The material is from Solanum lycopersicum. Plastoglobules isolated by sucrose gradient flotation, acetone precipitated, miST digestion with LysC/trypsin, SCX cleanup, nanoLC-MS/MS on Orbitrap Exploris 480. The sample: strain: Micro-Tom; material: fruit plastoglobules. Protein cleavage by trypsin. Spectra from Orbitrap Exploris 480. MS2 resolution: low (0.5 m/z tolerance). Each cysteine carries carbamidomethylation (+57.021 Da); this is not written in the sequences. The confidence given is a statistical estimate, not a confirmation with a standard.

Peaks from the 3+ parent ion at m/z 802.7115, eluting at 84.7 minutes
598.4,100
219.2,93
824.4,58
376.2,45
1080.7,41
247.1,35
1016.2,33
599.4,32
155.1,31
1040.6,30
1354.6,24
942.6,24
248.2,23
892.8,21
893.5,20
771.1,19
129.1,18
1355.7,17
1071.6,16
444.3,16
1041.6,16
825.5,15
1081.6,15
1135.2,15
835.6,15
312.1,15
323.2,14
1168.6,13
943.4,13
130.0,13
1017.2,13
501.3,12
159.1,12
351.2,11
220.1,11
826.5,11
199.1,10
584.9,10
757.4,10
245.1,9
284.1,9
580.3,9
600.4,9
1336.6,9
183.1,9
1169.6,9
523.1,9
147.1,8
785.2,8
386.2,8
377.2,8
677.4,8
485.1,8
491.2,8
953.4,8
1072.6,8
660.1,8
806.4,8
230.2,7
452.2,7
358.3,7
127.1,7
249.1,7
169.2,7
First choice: M(+15.99)VEFVDEWGEKSEPEPGPVTK (prob. 99%)
PTMs: oxidation on M1 | Theoretical neutral mass: 2405.1097 Da | Mass error: +1.2 ppm | Matched intensity: 69% | Protein: Plastid lipid-associated protein/fibrillin conserved domain-containing protein (LOC101266439, A0A3Q7HRQ8) | Order not fixed by the main ion series: M1-V2, G9-E10, S12-E13, P14-E15, P18-V19
Fragment matches: 147.1 is y1 +K, 248.2 is y2 +T, 444.3 is y4 +PV, 501.3 is y5 +G, 598.4 is y6 +P, 824.4 is y8 +PE, 1040.6 is y10 +SE, 1168.6 is y11 +K, 584.9 is y11++, 1354.6 is y13 +GE, 452.2 is y13+++, 771.1 is y14++ +W, 835.6 is y15++ +E, 892.8 is y16++ +D, 942.6 is y17++ +V, 1016.2 is y18++ +F, 1080.7 is y19++ +E, 247.1 is b2 +M(+15.99)V, 376.2 is b3 +E, 523.1 is b4 +F, 129.1 is y1-H2O, 230.2 is y2-H2O, 580.3 is y6-H2O, 806.4 is y8-H2O, 219.2 is a2, 159.1 is imm W, 377.2 is b3 isotope, 599.4 is y6 isotope, 825.5 is y8 isotope, 1041.6 is y10 isotope, 1169.6 is y11 isotope, 1355.7 is y13 isotope